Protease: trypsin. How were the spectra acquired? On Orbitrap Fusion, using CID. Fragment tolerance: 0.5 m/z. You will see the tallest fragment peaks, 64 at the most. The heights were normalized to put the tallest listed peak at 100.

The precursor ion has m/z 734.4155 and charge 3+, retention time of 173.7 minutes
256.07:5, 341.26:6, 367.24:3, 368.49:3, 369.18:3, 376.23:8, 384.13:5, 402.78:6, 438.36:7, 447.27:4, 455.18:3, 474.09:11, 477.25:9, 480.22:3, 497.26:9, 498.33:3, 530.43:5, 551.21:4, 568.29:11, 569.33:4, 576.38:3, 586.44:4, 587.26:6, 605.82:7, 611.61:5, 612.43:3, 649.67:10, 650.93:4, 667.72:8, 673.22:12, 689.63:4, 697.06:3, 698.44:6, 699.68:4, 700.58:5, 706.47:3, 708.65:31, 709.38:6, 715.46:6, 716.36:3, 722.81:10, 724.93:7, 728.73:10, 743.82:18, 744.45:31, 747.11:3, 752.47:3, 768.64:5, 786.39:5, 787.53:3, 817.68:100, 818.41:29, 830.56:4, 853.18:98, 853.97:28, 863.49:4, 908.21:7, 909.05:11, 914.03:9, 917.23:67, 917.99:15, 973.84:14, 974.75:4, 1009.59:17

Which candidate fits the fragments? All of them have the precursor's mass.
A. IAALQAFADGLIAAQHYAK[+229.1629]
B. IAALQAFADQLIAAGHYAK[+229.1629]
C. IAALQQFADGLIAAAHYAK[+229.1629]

IAALQAFADQLIAAGHYAK[+229.1629], choice B.

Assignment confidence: firm
Annotated peaks:
* 256.07 = b3
* 369.18 = b4
* 376.23 = y1
* 447.27 = y2
* 474.09 = y7++
* 480.22 = b5-NH3
* 497.26 = b5
* 498.33 = b5 M+1
* 568.29 = b6
* 569.33 = b6 M+1
* 649.67 = y16+++
* 650.93 = y10++
* 673.22 = y17+++
* 708.65 = y11++
* 715.46 = b7
* 716.36 = b7 M+1
* 728.73 = precursor-H2O+++
* 743.82 = y12++
* 817.68 = y13++
* 853.18 = y14++
* 917.23 = y15++
* 973.84 = y16++